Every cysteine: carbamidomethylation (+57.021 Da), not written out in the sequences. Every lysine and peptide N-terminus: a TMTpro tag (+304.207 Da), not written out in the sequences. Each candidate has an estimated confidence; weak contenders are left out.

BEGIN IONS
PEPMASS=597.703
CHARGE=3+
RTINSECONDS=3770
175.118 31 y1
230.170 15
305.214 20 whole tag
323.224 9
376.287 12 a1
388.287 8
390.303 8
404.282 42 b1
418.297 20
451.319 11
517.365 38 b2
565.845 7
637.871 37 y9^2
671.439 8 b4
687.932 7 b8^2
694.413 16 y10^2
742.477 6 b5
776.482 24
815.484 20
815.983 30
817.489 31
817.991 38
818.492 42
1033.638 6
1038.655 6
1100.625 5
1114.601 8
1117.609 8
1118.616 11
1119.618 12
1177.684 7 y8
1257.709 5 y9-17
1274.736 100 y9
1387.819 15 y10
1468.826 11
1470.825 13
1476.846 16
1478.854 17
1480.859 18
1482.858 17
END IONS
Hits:
1. VIPGAAEKIER (99%)
Elemental formula: C68[13C]14H141N17[15N]4O22 | Monoisotopic mass: 1790.0911 Da | Matched intensity: 46% | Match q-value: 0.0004 | Protein match: Septin-2 (SEPTIN2, Q15019) | Organism: Homo sapiens | Neutral mass: 1790.087 Da

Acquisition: The sample material stems from Homo sapiens. Peptides were generated by digestion with trypsin. Instrument: Orbitrap Exploris 480 (fragmentation by HCD).